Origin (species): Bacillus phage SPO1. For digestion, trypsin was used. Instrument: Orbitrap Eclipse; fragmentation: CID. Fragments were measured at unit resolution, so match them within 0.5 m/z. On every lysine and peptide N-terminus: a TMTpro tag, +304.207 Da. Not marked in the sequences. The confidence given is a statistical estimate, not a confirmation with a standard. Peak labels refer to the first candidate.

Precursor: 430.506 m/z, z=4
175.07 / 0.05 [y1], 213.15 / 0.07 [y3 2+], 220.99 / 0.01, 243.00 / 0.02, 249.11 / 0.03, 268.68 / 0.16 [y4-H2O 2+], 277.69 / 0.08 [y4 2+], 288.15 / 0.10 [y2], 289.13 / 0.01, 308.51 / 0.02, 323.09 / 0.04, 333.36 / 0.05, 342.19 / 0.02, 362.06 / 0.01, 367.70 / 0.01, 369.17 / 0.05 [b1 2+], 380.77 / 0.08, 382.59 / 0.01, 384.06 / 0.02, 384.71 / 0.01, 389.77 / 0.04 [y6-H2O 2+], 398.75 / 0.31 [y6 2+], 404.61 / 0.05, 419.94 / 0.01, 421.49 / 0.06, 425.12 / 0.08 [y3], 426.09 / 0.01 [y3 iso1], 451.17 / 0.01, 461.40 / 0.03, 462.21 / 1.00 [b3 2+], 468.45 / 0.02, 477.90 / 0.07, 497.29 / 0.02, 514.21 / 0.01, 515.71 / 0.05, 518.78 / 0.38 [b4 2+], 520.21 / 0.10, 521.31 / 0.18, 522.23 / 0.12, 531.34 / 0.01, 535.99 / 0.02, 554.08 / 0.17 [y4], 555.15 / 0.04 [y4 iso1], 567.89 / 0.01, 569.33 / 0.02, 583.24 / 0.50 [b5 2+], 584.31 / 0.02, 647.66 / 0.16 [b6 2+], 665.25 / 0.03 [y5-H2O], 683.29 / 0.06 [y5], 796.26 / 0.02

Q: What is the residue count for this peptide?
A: Number of residues: 9.

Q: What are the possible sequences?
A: KADLEEHLR (almost certain, 99%)

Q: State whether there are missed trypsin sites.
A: The number of missed sites is 1: after K1.